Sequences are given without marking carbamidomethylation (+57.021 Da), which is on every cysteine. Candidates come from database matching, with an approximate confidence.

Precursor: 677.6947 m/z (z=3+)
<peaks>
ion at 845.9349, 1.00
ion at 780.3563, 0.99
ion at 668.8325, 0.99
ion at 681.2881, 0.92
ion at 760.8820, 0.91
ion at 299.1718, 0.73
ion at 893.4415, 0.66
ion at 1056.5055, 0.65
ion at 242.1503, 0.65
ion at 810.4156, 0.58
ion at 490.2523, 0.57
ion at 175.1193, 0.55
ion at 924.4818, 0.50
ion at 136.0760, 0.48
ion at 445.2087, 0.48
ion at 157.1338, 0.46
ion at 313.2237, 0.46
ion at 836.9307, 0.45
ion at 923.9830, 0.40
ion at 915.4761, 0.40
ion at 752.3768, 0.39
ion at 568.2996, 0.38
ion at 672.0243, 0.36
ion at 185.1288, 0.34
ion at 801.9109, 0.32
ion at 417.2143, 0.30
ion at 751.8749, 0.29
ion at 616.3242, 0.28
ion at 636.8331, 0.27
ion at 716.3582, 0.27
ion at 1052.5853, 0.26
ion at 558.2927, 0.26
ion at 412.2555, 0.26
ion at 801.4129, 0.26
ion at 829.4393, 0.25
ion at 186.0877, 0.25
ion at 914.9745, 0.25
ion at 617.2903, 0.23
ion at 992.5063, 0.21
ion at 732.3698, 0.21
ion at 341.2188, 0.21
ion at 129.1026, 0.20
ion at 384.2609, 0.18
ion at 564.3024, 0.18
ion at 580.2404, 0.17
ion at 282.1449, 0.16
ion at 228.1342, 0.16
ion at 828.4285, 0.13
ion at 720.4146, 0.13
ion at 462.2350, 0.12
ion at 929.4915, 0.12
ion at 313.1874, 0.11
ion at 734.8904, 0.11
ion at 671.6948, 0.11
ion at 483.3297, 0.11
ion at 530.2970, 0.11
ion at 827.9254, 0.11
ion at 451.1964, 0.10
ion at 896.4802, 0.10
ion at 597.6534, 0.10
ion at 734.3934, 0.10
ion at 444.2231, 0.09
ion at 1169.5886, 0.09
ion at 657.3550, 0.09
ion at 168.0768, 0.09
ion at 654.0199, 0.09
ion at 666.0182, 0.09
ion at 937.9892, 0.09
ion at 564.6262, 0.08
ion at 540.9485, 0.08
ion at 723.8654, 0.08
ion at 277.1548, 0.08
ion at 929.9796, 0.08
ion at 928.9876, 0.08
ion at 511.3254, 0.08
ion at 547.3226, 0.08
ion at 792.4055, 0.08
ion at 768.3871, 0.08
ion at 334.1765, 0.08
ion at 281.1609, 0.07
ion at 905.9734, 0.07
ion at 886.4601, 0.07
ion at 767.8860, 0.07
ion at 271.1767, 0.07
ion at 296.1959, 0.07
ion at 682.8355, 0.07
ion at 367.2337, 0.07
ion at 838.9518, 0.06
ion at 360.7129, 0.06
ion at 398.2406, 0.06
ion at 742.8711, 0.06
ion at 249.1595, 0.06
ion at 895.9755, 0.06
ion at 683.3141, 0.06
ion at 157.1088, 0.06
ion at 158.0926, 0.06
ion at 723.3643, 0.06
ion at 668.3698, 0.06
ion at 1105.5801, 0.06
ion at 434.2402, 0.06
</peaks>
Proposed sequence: ALGVAVGGGVDGSRDELFRR
Confidence in the match: 0.90
Chemical formula: C86H143N29O28; Precursor mass error: -1.7 ppm; Source protein: Syntaxin-18 (STX18, Q9P2W9); Measured neutral mass: 2030.062 Da; Residues the ladder does not order: G8-D11, G12-D15, E16-R19
Marked peaks:
157.1088 y1-H2O
157.1338 a2
158.0926 y1-NH3
175.1193 y1
185.1288 b2
228.1342 internal-GVA
242.1503 b3
313.2237 a4
341.2188 b4
360.7129 y5²⁺
384.2609 a5
412.2555 b5
483.3297 a6
511.3254 b6
568.2996 y9²⁺
616.3242 y18³⁺
654.0199 y19³⁺
671.6948 precursor-H2O³⁺
672.0243 precursor-NH3³⁺
720.4146 y5
723.3643 y13-H2O²⁺
723.8654 y13-NH3²⁺
732.3698 y13²⁺
751.8749 y14-H2O²⁺
752.3768 y14-NH3²⁺
760.8820 y14²⁺
768.3871 b17-H2O²⁺
801.4129 y15-H2O²⁺
801.9109 y15-NH3²⁺
810.4156 y15²⁺
836.9307 y16-H2O²⁺
845.9349 y16²⁺
886.4601 y17-H2O²⁺
896.4802 b11
914.9745 y18-H2O²⁺
915.4761 y18-NH3²⁺
923.9830 y18²⁺
924.4818 y18²⁺ iso1
928.9876 b19²⁺
929.4915 b19²⁺ iso1

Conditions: The biological material was derived from Homo sapiens. The proteins underwent trypsin digestion. Peptide fragmentation: HCD.